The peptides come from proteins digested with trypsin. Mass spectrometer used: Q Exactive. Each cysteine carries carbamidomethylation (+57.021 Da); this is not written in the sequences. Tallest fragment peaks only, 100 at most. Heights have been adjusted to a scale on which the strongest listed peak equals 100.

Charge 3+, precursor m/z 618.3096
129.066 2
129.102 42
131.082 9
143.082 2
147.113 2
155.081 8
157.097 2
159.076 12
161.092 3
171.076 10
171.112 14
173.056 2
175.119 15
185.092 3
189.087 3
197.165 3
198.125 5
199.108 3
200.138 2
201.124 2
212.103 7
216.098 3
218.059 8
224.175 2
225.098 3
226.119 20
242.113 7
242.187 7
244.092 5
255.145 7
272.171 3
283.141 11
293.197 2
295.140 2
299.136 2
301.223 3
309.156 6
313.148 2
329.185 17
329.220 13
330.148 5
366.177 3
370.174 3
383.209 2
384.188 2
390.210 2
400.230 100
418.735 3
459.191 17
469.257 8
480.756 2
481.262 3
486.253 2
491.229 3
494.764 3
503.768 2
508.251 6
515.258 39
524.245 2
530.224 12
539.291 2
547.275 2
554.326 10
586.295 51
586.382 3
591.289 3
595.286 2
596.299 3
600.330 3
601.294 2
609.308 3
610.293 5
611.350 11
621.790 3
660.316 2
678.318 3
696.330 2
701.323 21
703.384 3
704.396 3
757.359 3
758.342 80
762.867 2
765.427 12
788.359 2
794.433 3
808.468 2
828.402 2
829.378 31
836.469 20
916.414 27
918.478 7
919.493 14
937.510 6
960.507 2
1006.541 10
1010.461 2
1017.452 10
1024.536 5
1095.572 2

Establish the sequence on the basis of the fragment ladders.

With m/z 618.3096 and charge 3+, the precursor has a neutral mass of 1851.907 Da.

y series, C-terminal residue first, counted from water plus a proton (19.018):
y1 175.119: +156.101 = R
y2 272.171: +97.052 = P
y? 400.230: +128.059 = a gap consistent with Q, or A + G
y? 515.258: +115.028 = maybe D
y? 586.295: +71.037 = A
y? 701.323: +115.028 = D
y? 758.342: +57.019 = G
y? 829.378: +71.036 = A
y? 916.414: +87.036 = S
y? 1017.452: +101.038 = T
From: last y ion; to: whole peptide (MH+); difference: 835.46 = an unresolved gap

b fragments, read from the N-terminus, starting with one proton (1.007):
b2 242.187: +241.180 = a gap consistent with K + L/I
b3 329.220: +87.033 = S
b5 554.326: +225.106 = a gap consistent with P + Q
b6 611.350: +57.024 = G
b8 765.427: +154.077 = a gap consistent with G + P
b9 836.469: +71.042 = A
b10 937.510: +101.041 = T
b11 1024.536: +87.026 = S
b12 1095.572: +71.036 = A

These steps get as far as [gap 241.180]S[gap 225.106]G[gap 154.077]ATSAGDA[gap 115.028][gap 128.059]PR, leaving the gaps open.

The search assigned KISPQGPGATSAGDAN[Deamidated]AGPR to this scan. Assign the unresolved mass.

- KI: calculated 241.179, observed 241.180
- PQ: calculated 225.111, observed 225.106
- PG: calculated 154.074, observed 154.077
- N[Deamidated]: calculated 115.027, observed 115.028
- AG: calculated 128.059, observed 128.059
Its calculated mass is 1851.908 Da, and the precursor gives 1851.907.

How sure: 99%
Peak annotations: 129.07 int(GA); 131.08 int(SA-CO); 155.08 int(GP); 157.10 int(SP-CO); 159.08 int(SA); 161.09 int(TS-CO); 171.08 int(TS-H2O); 173.06 int(GD); 175.12 y1; 185.09 int(SP); 189.09 int(TS); 198.13 int(PQ-CO); 201.12 int(IS); 212.10 int(GPG); 216.10 int(SAG); 224.18 b2-H2O; 226.12 int(PQ); 242.19 b2; 244.09 int(AGD); 255.15 y2-NH3; 272.17 y2; 283.14 int(PQG); 301.22 a3; 329.22 b3; 370.17 int(SPQG); 400.23 y4; 418.74 b9++; 469.26 b10++; 503.77 b11-H2O++; 508.25 int(PQGPGA); 515.26 y5; 539.29 b12-H2O++; 554.33 b5; 586.30 y6; 611.35 b6; 621.79 y14++; 701.32 y7; 758.34 y8; 762.87 b17++; 765.43 b8; 808.47 a9; 829.38 y9; 836.47 b9; 916.41 y10; 919.49 b10-H2O; 937.51 b10; 1006.54 b11-H2O; 1017.45 y11; 1024.54 b11; 1095.57 b12